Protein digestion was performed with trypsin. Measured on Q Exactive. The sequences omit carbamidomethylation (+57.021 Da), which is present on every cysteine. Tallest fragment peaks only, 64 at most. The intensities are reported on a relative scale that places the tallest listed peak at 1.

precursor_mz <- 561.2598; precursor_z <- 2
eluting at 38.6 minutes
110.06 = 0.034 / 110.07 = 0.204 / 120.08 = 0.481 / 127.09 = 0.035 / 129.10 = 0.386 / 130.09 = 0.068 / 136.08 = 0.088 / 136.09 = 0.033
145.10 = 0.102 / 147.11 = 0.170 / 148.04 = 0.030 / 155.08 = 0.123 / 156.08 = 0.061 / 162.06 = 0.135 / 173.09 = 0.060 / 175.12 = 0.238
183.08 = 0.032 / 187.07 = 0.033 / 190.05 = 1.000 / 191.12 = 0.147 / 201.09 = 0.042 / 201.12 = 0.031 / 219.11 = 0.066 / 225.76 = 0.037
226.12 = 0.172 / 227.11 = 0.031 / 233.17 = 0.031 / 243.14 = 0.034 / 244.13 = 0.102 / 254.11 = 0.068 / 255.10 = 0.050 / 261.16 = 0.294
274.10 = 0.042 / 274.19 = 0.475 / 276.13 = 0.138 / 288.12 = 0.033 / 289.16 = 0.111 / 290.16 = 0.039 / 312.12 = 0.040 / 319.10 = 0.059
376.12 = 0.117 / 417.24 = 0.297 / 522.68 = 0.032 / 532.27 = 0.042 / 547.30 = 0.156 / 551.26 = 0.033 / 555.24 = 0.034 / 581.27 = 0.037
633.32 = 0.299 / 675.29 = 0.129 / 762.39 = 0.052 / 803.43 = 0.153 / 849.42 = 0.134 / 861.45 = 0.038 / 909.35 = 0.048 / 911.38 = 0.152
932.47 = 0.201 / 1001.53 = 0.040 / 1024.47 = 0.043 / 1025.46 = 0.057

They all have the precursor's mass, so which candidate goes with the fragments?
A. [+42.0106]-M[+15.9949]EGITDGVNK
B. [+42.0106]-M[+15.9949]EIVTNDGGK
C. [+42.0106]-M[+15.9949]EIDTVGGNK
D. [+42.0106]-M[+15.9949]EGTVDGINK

Candidate A: [+42.0106]-M[+15.9949]EGITDGVNK. b and y ions matched to peaks: 10 for A, 6 for B, 6 for C and 7 for D.

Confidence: very high
Ions assigned:
147.11	y1+ +K
261.16	y2+ +N
417.24	y4+ +GV
532.27	y5+ +D
633.32	y6+ +T
803.43	y8+ +GI
932.47	y9+ +E
190.05	b1+ +[+42.0106]-M[+15.9949]
319.10	b2+ +E
376.12	b3+ +G
129.10	y1-H2O+
130.09	y1-NH3+
243.14	y2-H2O+
244.13	y2-NH3+
255.10	b2-CH4SO+
312.12	b3-CH4SO+
162.06	a1+
274.10	internal TDG